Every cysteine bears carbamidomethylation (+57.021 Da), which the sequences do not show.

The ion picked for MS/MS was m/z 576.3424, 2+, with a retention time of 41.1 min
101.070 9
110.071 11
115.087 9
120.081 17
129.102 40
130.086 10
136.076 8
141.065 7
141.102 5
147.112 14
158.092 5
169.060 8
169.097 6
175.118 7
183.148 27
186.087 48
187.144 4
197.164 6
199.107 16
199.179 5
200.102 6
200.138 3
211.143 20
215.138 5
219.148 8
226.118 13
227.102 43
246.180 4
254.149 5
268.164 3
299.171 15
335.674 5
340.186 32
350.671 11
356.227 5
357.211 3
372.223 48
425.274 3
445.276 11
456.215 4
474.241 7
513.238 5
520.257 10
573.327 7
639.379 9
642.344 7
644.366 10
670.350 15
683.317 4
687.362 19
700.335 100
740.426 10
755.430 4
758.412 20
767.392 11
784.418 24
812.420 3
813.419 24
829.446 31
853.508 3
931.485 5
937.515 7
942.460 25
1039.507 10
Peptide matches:
* ANIITPAVPQK | firm, 99%
Molecular formula: C52H90N14O15; Error: -0.7 ppm; Matched intensity: 25%; Backbone bonds with an ion: 6 of 10; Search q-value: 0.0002; Protein match: Uncharacterized protein (HMPREF9195_01285, A0AA87NTA3); Residues: 2-12; Neutral mass: 1150.670 Da; Residues whose order the peaks leave open: A1-N2, P6-V8, P9-Q10
Interpreted peaks: 147.11 = y1; 372.22 = y3; 639.38 = y6; 740.43 = y7; 853.51 = y8; 186.09 = b2; 299.17 = b3; 129.10 = y1-H2O; 130.09 = y1-NH3; 169.06 = b2-NH3; 158.09 = a2; 101.07 = immonium Q
Likely interfering peptide: LPELPENANR (2+), giving 175.12 = y1; 211.14 = b2; 340.19 = b3; 474.24 = y4; 700.34 = y6; 813.42 = y7; 942.46 = y8; 1039.51 = y9

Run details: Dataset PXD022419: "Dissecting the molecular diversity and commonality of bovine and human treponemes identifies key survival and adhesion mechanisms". Experimental condition: material: cell pellet. Digestion protease: trypsin. Mass spectrometer: Q Exactive.